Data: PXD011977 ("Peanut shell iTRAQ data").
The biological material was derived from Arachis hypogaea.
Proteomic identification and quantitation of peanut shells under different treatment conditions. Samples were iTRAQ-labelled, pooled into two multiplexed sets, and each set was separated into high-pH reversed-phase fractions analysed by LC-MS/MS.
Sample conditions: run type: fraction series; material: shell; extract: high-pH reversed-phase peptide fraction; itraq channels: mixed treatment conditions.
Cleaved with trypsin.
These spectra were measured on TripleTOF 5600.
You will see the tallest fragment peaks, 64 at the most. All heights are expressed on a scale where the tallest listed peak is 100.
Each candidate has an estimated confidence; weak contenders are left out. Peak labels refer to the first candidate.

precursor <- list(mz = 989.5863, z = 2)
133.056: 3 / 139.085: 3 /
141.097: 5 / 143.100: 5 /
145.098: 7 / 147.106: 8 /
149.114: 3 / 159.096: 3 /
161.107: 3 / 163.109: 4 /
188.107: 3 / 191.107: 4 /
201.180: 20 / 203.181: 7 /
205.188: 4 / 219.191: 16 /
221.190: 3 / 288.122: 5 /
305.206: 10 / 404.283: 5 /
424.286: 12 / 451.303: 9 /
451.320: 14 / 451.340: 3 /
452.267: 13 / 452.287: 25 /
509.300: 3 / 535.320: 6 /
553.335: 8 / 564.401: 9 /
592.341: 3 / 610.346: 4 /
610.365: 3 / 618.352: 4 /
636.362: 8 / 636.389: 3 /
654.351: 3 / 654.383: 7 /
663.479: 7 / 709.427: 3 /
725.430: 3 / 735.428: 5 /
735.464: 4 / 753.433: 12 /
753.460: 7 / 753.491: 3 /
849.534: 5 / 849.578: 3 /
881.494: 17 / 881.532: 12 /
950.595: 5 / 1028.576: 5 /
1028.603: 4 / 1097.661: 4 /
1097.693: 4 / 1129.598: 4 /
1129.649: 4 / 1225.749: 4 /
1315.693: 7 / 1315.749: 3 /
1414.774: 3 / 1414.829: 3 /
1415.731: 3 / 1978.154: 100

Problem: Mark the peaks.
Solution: 451.320: y1, 564.401: y2, 663.479: y3, 849.534: y5, 950.595: y6, 1097.661: y7, 452.287: b1, 553.335: b2, 654.383: b3, 753.433: b4, 881.494: b5, 1028.576: b6, 1129.598: b7, 1315.693: b9, 1414.774: b10, 535.320: b2-H2O, 636.362: b3-H2O, 735.428: b4-H2O, 424.286: a1, 1978.154: p, 288.122: internal TGE

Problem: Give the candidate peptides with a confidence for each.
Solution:
1. [iTRAQ8plex]-FTTVQFTGEVLK[iTRAQ8plex] 99%

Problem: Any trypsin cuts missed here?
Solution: Missed sites: 0.

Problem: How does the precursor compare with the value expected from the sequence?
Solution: Taking 989.5771 as the calculated m/z, the error equals +9.3 ppm.

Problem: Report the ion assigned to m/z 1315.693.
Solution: You are looking at b9 at m/z 1315.693, which corresponds to the first 9 residues (FTTVQFTGE), charge 1+.

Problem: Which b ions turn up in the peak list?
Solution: b1, b2, b3, b4, b5, b6, b7, b9 and b10.